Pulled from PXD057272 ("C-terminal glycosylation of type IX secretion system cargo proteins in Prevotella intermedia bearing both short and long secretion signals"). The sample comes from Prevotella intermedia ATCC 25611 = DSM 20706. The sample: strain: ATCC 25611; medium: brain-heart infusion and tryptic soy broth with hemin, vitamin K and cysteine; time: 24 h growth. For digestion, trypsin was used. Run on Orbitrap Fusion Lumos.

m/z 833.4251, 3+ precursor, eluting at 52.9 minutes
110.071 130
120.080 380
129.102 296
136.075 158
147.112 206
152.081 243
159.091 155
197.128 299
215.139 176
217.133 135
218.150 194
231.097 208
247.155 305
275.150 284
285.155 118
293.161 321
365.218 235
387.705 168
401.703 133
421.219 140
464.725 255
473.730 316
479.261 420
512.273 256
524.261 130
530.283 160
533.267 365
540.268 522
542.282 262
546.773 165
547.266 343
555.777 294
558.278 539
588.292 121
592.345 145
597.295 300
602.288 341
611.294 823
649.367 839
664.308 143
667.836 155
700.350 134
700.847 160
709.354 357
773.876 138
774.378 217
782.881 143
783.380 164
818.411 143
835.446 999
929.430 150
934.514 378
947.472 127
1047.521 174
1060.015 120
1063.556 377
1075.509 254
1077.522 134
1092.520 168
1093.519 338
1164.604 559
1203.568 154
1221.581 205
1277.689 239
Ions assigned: 147.112 -> y_1; 218.150 -> y_2; 365.218 -> y_3; 479.261 -> y_4; 592.345 -> y_5; 649.367 -> y_6; 835.446 -> y_7; 934.514 -> y_8; 1063.556 -> y_9; 1164.604 -> y_10; 1277.689 -> y_11; 293.161 -> b_2; 421.219 -> b_4; 558.278 -> b_5; 401.703 -> b_7²⁺; 473.730 -> b_9²⁺; 1093.519 -> b_10; 547.266 -> b_10²⁺; 1221.581 -> b_11; 611.294 -> b_11²⁺; 667.836 -> b_12²⁺; 782.881 -> b_14²⁺; 129.102 -> y_1-H2O; 275.150 -> b_2-H2O; 540.268 -> b_5-H2O; 464.725 -> b_9-H2O²⁺; 1075.509 -> b_10-H2O; 1203.568 -> b_11-H2O; 602.288 -> b_11-H2O²⁺; 709.354 -> b_13-H2O²⁺; 773.876 -> b_14-H2O²⁺; 152.081 -> a_1; 530.283 -> a_5; 197.128 -> int(LT-H2O); 215.139 -> int(LT); 231.097 -> int(TE); 285.155 -> int(GLN); 664.308 -> int(PFSGFQ); 110.071 -> imm. H; 120.080 -> imm. F; 159.091 -> imm. W; 774.378 -> b_14-H2O²⁺ 13C; 783.380 -> b_14²⁺ 13C
Rank 1: (+42.01)-HLGAHPFSGFQLTEVWGLNFAK [low]; else (+42.01)-HLGAHPFSGFQITEVWGLNFAK [low]
Precursor neutral mass: 2497.253 Da